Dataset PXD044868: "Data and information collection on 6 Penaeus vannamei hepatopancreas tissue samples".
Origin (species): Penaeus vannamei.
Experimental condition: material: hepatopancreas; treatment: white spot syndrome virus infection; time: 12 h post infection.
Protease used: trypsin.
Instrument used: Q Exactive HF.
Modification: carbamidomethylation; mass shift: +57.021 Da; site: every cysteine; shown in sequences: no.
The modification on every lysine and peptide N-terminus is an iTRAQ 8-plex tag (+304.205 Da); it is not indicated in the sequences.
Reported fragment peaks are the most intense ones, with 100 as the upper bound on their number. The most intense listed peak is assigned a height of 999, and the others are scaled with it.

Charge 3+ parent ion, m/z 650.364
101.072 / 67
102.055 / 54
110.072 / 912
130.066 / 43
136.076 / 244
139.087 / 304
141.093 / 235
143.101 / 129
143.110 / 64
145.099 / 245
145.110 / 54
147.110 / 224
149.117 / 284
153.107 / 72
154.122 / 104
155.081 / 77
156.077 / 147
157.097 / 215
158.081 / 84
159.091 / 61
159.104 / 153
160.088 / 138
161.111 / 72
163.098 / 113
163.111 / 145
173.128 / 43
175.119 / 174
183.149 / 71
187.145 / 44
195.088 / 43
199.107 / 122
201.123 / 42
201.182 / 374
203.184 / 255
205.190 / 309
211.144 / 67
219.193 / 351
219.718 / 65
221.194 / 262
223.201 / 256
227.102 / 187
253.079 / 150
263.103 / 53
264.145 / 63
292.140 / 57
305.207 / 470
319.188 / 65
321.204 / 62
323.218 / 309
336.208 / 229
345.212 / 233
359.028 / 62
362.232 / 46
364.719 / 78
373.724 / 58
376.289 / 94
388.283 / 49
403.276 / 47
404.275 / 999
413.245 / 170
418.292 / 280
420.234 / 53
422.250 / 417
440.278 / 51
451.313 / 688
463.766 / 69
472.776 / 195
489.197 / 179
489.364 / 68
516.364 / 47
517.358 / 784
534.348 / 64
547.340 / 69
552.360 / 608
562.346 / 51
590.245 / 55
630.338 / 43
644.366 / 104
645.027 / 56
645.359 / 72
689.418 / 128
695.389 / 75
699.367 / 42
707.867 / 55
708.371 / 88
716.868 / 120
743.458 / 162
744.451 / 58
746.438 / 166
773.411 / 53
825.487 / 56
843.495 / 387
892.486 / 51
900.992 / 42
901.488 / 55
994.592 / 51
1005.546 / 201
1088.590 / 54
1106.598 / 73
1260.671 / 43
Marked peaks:
- y1+, 451.313
- y2+, 552.360
- y3+, 689.418
- y3++, 345.212
- y4+, 746.438
- y4++, 373.724
- y5+, 843.495
- y5++, 422.250
- y6++, 472.776
- y10++, 716.868
- y11++, 773.411
- b1+, 404.275
- b2+, 517.358
- b4+, 743.458
- b6+, 1005.546
- b7+, 1106.598
- b9+, 1260.671
- b10++, 699.367
- y2-H2O+, 534.348
- y3-H2O++, 336.208
- y4-H2O++, 364.719
- y5-H2O+, 825.487
- y5-H2O++, 413.245
- y6-H2O++, 463.766
- y10-H2O++, 707.867
- b7-H2O+, 1088.590
- a1+, 376.289
- a2+, 489.364
- precursor-H2O+++, 644.366
- int. PG, 155.081
- int. LP-CO, 183.149
- int. GH, 195.088
- int. TP, 199.107
- int. LP, 211.144
- int. PE, 227.102
- int. FD, 263.103
- int. PGH, 292.140
- int. PEFD, 489.197
- int. PEFDT, 590.245
- E immonium, 102.055
- H immonium, 110.072
- y10-H2O++ isotope, 708.371
Match: VLPEFDTPGHTK (0.90)
PTMs: only the fixed ones | Theoretical neutral mass: 1948.0879 Da | Cleavages seen: 9 of 11 | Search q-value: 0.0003 | Protein's organism: Penaeus vannamei | Order taken from the database: P3-E4, F5-D6